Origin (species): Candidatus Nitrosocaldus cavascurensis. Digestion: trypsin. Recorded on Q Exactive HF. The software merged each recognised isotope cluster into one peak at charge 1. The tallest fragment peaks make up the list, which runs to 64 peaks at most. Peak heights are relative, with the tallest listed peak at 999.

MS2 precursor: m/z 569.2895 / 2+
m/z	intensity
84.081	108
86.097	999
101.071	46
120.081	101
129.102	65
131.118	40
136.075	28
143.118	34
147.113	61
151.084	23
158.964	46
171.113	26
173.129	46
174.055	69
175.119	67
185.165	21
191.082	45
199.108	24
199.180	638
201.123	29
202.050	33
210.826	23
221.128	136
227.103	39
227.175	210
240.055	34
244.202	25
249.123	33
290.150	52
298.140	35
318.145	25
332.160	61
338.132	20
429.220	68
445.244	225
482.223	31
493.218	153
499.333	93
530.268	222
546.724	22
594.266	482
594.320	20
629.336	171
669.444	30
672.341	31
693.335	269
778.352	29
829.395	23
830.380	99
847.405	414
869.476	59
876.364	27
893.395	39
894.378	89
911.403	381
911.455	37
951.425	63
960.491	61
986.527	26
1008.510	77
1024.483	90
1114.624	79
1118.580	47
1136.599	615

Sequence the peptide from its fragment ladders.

The precursor ion (m/z 569.2895, charge 2+) has a neutral mass of 1136.564 Da.

For the y series, read from the C-terminus and start from water plus a proton (19.018):
y1 175.119: +156.101 = R
y? 493.218: +318.099 = a stretch that the mass alone does not identify
y? 594.266: +101.048 = T
y? 693.335: +99.069 = V
y? 911.403: +218.068 = a gap consistent with A + M(+15.99), or M + S
y? 1024.483: +113.080 = L/I
Gap between the last y ion and the whole peptide (MH+): 113.09 = L/I

In the b series, reading runs from the N-terminus and begins at a proton (1.007):
b2 227.175: +226.168 = possibly L/I + L/I
b? 445.244: +218.069 = a gap consistent with A + M(+15.99), or M + S

Combined: LL{218.069}VT{318.099}R. These steps give only the mass of each gap. L stands for leucine or isoleucine, which have the same mass.

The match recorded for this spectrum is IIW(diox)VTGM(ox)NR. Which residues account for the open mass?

W(diox) weighs 218.069, for the gap of 218.069.
GM(ox)N weighs 318.100, for the gap of 318.099.
The whole peptide comes to 1136.565 Da, against 1136.564 measured.

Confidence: 90%
Explained peaks:
| m/z | ion |
|---|---|
| 175.119 | y(1) +R |
| 493.218 | y(4) +GM(ox)N |
| 594.266 | y(5) +T |
| 693.335 | y(6) +V |
| 911.403 | y(7) +W(diox) |
| 1024.483 | y(8) +I |
| 227.175 | b(2) +II |
| 445.244 | b(3) +W(diox) |
| 429.220 | y(4)-CH4SO |
| 530.268 | y(5)-CH4SO |
| 629.336 | y(6)-CH4SO |
| 847.405 | y(7)-CH4SO |
| 893.395 | y(7)-H2O |
| 894.378 | y(7)-NH3 |
| 960.491 | y(8)-CH4SO |
| 199.180 | a(2) |
| 173.129 | int. VT-CO |
| 201.123 | int. VT |
| 290.150 | int. W(diox)V-CO |
| 318.145 | int. W(diox)V |
| 332.160 | int. IW(diox) |
| 86.097 | immonium L/I |